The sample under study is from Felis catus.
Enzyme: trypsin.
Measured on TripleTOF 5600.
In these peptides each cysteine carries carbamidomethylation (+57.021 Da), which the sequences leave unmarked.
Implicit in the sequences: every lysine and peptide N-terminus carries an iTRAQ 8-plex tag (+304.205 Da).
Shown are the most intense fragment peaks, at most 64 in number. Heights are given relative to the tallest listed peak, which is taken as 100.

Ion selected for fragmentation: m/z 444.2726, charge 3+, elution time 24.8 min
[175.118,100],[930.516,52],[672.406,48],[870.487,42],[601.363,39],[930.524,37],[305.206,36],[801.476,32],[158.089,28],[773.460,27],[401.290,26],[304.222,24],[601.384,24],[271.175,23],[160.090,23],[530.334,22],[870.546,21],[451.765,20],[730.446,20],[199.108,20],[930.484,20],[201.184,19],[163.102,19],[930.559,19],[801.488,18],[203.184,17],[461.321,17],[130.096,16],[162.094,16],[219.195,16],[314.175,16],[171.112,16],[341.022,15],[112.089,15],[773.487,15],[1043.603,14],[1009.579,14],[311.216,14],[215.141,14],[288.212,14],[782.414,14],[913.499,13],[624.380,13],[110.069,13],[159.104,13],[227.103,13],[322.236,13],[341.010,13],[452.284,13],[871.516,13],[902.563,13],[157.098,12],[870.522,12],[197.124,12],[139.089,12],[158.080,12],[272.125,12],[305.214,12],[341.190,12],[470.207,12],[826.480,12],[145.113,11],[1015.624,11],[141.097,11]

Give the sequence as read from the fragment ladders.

The 3+ precursor at m/z 444.2726 corresponds to a neutral mass of 1329.796 Da.

y ions read from the C-terminal end; the starting point is water plus a proton (19.018):
y1 175.118: +156.100 = R
y3 401.290: +226.172 = tentatively L/I + L/I
y4 530.334: +129.044 = E
y5 601.363: +71.029 = A
y6 672.406: +71.043 = A
y7 773.460: +101.054 = T
From the final y ion to the full peptide (MH+): 557.34 = a gap (could be P + R, after taking off the terminal +304.21, in either order)

For the b series, read from the N-terminus and start from a proton (1.007):
b1 461.321: +460.314 = R with the terminal +304.21
b 730.446: +269.125 = a stretch that the mass alone does not identify
b 801.488: +71.042 = A
b 930.524: +129.036 = E
b 1043.603: +113.079 = L/I
From the last b ion up to MH+ less water: 269.19 = a gap (could be L/I + R, in either order)

The complement of y 773.460 lies 97.03 from b 461.321: P
The complement of y 175.118 lies 113.09 from b 1043.603: L/I

Assigned peptide RPTAAELLR, theoretical mass 1329.804 Da. The masses do not tell L from I, so that choice is not read from the ladders.

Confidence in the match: 0.99
Explained peaks: 175.118: y1 +R, 401.290: y3 +LL, 530.334: y4 +E, 601.363: y5 +A, 672.406: y6 +A, 773.460: y7 +T, 870.487: y8 +P, 461.321: b1 +R, 730.446: b4 +PTA, 801.488: b5 +A, 930.524: b6 +E, 1043.603: b7 +L, 158.089: y1-NH3, 271.175: y2-NH3, 913.499: b6-NH3, 773.487: a5, 272.125: internal AAE, 305.214: tag ion